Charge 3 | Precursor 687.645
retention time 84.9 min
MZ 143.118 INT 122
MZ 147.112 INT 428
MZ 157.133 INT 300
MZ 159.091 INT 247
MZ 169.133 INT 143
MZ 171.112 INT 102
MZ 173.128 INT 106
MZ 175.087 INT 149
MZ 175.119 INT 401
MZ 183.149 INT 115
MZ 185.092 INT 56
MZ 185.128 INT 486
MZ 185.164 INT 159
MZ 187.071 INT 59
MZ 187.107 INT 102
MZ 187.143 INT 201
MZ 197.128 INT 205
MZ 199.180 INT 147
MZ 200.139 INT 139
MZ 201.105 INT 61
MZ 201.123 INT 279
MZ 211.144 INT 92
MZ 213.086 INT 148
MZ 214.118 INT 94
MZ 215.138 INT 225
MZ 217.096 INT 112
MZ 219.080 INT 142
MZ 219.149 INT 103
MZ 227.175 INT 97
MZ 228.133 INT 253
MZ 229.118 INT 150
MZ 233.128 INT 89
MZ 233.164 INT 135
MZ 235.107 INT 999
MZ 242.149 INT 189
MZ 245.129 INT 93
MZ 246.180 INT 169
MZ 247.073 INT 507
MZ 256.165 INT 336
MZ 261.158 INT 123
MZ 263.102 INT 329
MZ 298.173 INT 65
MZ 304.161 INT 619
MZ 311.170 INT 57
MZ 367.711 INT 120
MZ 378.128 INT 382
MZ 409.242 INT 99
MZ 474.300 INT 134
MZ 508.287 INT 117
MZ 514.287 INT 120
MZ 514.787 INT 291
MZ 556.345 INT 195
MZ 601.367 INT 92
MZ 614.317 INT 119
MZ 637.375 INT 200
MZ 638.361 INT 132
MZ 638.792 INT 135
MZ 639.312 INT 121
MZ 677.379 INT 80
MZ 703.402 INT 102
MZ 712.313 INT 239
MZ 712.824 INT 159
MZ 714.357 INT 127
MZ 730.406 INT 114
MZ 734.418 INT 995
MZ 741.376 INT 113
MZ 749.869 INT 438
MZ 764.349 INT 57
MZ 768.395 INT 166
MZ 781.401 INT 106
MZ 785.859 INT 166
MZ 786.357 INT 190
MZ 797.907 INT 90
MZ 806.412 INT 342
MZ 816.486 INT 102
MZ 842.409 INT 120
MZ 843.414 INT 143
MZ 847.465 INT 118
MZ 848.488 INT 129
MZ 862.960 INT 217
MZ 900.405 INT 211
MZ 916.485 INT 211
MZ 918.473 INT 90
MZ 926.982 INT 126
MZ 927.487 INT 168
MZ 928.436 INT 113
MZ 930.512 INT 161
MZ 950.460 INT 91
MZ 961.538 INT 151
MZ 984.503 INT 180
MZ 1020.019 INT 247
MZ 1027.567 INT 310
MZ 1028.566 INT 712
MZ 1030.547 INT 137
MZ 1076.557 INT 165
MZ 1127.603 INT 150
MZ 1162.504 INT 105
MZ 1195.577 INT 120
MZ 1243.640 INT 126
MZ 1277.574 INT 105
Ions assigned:
a2 235.107
y1 147.112
b3 378.128
b2 263.102
y13 2+ isotope 786.357
y2 246.180
y6 768.395
y13 2+ 785.859
y11 2+ 638.792
y14 2+ 842.409
y3 409.242
Shortlist:
1) DFDLFFGGPHC(cam)PFDYVK [0.99]
PTMs: carbamidomethylation on C11; Formula: C99H129N21O26S; Calculated mass: 2059.9138 Da; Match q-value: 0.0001; Measured neutral mass: 2059.913 Da

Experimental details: Material from Nasonia vitripennis was analysed. The digesting enzyme was trypsin. The experiment used Q Exactive HF as its mass spectrometer.